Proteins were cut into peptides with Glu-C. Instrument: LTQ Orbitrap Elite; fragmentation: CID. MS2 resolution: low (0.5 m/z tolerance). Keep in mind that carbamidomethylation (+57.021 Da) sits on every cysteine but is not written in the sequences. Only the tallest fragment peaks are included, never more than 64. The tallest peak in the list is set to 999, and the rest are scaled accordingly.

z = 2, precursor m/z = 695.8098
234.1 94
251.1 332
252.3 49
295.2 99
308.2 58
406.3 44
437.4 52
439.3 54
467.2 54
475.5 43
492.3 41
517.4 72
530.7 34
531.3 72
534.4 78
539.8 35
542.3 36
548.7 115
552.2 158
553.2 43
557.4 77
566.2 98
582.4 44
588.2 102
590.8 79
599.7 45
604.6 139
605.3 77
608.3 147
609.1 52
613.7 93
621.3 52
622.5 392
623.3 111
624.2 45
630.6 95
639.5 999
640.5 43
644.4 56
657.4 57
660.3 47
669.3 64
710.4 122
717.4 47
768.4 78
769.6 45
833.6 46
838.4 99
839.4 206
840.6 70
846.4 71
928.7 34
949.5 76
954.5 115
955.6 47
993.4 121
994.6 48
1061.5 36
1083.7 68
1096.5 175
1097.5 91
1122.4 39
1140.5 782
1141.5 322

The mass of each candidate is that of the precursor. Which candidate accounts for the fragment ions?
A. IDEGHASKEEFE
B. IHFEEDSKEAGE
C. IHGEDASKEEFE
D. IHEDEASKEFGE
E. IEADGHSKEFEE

Candidate C, IHGEDASKEEFE. Looking at matched b and y ions, we get 13 for A, 5 for B, 18 for C, 6 for D and 8 for E.

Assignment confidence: 0.99
Fragment annotation:
m/z 295.2: y2
m/z 553.2: y4
m/z 768.4: y6
m/z 839.4: y7
m/z 954.5: y8
m/z 542.3: y9^2
m/z 1140.5: y10
m/z 639.5: y11^2
m/z 251.1: b2
m/z 308.2: b3
m/z 552.2: b5
m/z 623.3: b6
m/z 710.4: b7
m/z 838.4: b8
m/z 1096.5: b10
m/z 622.5: b11^2
m/z 534.4: b5-18
m/z 605.3: b6-18
m/z 949.5: b9-18
m/z 624.2: b6 13C
m/z 769.6: y6 13C
m/z 840.6: y7 13C
m/z 955.6: y8 13C
m/z 1097.5: b10 13C
m/z 1141.5: y10 13C